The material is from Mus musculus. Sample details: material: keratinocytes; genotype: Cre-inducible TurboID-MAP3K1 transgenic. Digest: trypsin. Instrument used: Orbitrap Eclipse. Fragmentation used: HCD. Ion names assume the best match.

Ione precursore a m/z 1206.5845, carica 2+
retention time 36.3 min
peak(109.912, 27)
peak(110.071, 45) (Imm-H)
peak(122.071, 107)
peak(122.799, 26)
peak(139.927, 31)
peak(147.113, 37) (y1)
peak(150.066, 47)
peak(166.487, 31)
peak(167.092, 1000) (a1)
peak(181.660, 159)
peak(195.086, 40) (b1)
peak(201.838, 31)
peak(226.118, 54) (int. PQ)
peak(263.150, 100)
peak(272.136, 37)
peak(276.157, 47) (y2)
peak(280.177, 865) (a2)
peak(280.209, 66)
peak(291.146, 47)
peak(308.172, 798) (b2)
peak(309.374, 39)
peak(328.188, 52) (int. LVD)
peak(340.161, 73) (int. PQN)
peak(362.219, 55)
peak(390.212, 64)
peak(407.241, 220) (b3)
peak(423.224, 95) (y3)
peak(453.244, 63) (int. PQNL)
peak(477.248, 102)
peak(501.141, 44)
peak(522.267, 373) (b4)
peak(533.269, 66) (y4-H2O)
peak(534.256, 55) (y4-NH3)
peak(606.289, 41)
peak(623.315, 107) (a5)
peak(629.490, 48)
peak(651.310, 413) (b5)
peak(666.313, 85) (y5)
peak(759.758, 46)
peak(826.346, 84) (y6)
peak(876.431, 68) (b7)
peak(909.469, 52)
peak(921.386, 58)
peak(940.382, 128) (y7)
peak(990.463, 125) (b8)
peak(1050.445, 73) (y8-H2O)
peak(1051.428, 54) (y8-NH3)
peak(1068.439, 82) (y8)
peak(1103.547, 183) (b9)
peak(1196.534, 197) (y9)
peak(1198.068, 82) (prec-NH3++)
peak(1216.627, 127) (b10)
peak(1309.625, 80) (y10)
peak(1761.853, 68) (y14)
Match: (cam)-HLVDEPQNLIKQNC(cam)DQFEK (tentative, 60%); H(cam)LVDEPQNLIKQNC(cam)DQFEK (speculative, 30%)
The peaks do not settle the modification site.
Protein match: Albumin (ALB, P02769)
Taxon: Bos taurus